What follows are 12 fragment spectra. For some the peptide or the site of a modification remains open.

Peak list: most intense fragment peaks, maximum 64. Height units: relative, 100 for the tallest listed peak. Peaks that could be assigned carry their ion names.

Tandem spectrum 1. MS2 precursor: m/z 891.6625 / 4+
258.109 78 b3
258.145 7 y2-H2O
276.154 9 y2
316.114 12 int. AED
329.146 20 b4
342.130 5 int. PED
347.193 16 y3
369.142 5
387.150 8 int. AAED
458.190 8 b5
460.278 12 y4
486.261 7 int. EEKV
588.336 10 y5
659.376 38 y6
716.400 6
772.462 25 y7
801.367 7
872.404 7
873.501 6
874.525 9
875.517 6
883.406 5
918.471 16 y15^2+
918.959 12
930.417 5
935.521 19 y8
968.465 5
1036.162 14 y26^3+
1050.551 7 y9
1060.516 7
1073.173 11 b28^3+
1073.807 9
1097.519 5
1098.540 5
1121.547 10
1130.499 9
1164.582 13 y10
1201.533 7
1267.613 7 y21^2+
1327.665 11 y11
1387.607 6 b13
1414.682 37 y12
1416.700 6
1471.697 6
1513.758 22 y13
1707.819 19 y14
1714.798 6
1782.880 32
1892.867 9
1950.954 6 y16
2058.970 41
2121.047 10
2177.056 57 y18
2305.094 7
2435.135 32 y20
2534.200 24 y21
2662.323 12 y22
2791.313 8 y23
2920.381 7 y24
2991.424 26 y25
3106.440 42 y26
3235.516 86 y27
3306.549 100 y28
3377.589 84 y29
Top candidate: DAAAEDAEEKVEEPEDKH(cam)VSYNDYLAQLAEK, probability 65% / DAAAEDAEEKVEEPEDK(cam)HVSYNDYLAQLAEK, probability 10%

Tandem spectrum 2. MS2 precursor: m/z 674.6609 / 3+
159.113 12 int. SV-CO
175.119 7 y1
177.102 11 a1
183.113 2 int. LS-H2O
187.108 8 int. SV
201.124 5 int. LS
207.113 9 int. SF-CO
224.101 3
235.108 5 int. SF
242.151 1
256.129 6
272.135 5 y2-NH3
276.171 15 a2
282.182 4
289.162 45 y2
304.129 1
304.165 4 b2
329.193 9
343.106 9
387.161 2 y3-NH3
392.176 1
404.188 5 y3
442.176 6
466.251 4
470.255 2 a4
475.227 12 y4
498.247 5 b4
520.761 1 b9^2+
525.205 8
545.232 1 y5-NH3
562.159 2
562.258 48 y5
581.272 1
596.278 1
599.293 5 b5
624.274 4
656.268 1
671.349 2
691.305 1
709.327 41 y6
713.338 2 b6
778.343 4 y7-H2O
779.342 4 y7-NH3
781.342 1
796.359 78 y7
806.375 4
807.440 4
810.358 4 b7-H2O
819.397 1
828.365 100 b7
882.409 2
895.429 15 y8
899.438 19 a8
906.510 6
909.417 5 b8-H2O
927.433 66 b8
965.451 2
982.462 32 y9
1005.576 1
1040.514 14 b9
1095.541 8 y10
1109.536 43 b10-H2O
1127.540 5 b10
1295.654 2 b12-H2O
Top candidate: (cam)-FVGHTNDVLSVSFSADNR, probability 60% / FVGH(cam)TNDVLSVSFSADNR, probability 10%

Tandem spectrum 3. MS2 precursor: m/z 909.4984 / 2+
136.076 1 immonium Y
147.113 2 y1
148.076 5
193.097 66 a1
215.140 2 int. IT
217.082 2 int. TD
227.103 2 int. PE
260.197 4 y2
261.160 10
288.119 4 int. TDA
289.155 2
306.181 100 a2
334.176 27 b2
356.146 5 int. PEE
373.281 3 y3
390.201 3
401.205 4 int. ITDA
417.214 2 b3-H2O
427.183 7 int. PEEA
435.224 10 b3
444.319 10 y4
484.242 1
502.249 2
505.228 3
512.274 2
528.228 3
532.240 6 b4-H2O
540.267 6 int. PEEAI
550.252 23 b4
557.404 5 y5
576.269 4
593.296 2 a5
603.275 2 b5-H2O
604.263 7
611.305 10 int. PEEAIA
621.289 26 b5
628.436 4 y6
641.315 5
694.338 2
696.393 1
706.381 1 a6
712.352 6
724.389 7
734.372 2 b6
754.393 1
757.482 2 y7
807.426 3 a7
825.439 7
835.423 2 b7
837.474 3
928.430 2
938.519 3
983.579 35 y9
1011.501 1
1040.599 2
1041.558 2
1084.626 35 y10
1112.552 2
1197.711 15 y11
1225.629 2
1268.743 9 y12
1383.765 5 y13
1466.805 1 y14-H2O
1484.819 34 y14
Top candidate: (cam)-YITDAITPEEAIALLK, probability 65%

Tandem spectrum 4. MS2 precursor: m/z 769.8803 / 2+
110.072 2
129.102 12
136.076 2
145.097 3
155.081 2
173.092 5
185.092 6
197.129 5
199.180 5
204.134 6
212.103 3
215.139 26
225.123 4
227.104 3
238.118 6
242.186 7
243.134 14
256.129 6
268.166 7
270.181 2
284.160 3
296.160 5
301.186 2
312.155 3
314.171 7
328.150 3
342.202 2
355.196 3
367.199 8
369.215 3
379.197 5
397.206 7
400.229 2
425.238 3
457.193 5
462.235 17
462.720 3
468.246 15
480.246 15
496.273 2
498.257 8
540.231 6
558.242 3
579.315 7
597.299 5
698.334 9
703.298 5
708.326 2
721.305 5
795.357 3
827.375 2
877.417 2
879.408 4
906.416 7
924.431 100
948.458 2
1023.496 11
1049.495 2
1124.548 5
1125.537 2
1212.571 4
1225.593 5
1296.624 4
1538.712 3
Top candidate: unknown

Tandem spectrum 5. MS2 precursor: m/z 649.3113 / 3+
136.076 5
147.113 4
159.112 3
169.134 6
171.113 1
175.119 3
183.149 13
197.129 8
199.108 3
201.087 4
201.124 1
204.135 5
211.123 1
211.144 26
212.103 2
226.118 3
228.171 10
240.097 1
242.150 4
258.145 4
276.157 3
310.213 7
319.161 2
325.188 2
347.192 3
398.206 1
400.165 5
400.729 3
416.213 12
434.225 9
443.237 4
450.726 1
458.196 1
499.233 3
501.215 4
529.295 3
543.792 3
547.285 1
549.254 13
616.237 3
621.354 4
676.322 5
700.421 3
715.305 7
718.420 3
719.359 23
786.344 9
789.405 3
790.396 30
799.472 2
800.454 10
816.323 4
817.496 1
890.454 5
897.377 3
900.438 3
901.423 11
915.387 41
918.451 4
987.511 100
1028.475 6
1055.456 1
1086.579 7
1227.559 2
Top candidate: unidentified

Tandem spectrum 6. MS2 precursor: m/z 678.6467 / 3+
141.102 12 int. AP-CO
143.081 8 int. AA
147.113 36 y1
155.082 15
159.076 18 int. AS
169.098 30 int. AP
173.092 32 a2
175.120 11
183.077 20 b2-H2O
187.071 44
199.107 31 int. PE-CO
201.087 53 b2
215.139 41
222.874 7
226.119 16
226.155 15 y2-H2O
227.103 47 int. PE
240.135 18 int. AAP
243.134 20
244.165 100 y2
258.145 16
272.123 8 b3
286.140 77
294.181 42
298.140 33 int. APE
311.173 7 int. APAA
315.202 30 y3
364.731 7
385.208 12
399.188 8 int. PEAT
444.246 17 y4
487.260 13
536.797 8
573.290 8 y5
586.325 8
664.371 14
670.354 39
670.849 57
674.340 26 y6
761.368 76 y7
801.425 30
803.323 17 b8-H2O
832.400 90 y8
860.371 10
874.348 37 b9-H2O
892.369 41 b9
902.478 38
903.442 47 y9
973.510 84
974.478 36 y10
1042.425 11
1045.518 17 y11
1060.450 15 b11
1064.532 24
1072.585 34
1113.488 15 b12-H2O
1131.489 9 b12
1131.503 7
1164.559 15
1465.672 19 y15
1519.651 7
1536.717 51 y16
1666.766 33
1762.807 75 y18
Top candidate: EAAPEATEAPAAAASTEEAPK, carrying a sodium ion in place of a proton (+21.982 Da) at an undetermined site, probability 90%

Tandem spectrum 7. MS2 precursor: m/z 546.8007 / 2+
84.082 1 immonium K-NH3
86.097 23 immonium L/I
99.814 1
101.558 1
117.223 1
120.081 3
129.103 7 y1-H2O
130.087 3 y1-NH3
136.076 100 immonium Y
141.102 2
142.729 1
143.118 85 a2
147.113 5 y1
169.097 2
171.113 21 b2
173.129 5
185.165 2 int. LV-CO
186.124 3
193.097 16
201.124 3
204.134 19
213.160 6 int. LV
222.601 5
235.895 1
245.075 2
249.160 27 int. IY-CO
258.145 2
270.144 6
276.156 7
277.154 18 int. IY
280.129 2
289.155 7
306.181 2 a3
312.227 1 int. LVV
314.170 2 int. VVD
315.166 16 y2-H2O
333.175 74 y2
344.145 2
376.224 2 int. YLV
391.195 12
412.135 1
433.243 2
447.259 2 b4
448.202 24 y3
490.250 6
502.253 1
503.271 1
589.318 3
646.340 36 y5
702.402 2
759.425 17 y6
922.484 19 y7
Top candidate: GIYLVVDE(cam)K, probability 40% / GIYLVVD(cam)EK, probability 30%

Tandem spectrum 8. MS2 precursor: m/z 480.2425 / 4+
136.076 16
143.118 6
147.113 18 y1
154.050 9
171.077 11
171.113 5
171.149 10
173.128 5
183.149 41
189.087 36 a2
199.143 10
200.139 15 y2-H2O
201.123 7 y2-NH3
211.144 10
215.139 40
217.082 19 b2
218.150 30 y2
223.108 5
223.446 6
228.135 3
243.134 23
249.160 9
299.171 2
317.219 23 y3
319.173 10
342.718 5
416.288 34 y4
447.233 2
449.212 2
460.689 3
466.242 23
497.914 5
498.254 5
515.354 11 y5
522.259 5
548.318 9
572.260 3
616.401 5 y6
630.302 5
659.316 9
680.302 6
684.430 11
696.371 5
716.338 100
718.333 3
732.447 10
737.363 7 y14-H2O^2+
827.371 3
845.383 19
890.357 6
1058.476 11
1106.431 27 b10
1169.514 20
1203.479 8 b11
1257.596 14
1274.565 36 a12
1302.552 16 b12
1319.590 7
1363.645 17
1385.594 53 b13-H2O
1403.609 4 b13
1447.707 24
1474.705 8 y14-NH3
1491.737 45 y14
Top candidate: SEPIPETQEGPVTVVVAK with a calcium ion in place of two protons (+37.947 Da); the site is not settled, probability 90%

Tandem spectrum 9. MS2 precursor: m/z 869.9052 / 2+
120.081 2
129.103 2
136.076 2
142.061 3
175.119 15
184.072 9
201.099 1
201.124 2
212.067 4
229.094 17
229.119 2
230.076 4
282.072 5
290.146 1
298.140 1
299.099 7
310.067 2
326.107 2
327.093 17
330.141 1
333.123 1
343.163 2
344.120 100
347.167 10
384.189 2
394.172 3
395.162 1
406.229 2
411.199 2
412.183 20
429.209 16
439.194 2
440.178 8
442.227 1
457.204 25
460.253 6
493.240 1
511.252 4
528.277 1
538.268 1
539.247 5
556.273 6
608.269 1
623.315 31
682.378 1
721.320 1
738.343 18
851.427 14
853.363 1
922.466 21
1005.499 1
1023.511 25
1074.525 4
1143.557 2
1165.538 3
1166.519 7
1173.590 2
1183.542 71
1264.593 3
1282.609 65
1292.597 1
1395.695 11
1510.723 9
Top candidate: not identified

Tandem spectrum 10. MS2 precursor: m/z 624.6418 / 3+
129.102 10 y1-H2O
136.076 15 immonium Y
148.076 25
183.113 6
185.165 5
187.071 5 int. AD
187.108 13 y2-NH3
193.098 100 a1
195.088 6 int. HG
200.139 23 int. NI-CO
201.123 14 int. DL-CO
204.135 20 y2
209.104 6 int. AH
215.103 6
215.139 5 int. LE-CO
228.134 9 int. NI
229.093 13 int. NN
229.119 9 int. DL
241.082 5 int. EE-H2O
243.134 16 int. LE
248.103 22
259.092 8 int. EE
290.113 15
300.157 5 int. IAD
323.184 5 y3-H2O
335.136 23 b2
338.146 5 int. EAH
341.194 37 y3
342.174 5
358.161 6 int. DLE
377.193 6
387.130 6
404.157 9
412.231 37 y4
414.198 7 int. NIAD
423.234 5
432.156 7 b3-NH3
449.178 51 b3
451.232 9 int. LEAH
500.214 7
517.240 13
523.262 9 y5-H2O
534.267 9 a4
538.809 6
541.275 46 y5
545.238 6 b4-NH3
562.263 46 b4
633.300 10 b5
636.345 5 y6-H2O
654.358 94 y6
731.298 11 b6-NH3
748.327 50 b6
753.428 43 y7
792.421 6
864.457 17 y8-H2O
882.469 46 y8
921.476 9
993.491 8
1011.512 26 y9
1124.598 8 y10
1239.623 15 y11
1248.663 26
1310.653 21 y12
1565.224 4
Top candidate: (cam)-YNNIADLEEVLEAHGK, probability 70%

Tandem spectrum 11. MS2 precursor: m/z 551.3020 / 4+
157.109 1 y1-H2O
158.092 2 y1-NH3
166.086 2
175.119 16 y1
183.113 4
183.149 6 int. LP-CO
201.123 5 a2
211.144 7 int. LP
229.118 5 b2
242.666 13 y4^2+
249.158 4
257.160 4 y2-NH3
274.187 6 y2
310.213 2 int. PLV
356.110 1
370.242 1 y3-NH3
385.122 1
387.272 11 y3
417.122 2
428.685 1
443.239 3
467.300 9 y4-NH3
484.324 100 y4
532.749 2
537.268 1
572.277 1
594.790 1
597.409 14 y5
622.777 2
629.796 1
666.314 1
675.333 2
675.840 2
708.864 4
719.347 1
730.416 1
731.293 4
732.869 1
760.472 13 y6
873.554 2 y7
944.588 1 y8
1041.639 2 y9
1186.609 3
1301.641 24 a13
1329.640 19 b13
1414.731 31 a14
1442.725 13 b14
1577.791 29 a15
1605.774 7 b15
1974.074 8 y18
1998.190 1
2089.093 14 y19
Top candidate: LDANTEVVIAPPALYLPLVR + a calcium ion in place of two protons (+37.947 Da) (site open), probability 90%

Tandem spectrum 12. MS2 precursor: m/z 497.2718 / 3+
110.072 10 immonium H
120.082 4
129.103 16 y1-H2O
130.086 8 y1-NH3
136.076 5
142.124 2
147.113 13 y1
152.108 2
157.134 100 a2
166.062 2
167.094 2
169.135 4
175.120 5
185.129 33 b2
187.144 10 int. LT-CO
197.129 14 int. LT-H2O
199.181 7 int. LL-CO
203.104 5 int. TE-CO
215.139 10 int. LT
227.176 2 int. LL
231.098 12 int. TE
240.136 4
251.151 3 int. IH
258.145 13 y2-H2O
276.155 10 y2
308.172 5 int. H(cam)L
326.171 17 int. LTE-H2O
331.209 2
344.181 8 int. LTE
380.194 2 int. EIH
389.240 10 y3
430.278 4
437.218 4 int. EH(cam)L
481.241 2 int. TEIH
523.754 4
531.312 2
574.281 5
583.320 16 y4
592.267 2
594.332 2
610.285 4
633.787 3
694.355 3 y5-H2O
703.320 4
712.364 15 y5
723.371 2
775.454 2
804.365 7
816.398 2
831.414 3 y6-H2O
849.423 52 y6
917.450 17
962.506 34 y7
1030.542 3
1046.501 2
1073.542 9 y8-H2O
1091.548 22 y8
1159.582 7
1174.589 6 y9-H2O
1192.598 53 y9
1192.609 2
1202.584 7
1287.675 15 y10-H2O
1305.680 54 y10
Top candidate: ALLTEIHEH(cam)LEK, probability 75%

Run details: Taxon: Verticillium dahliae JR2. The study tests whether the clock proteins Frq and Frh of the plant pathogenic fungus Verticillium dahliae form a complex, and whether this depends on arginine 806 of Frh. GFP pull-downs from strains expressing Frh-GFP or Frh(R806H)-GFP were compared with a wild-type control carrying free GFP, in three biological replicates. The protease used was trypsin. Data were collected on Q Exactive HF. Peaks come from MaxQuant's processed lists, in which most multiply charged fragments are given as 1+.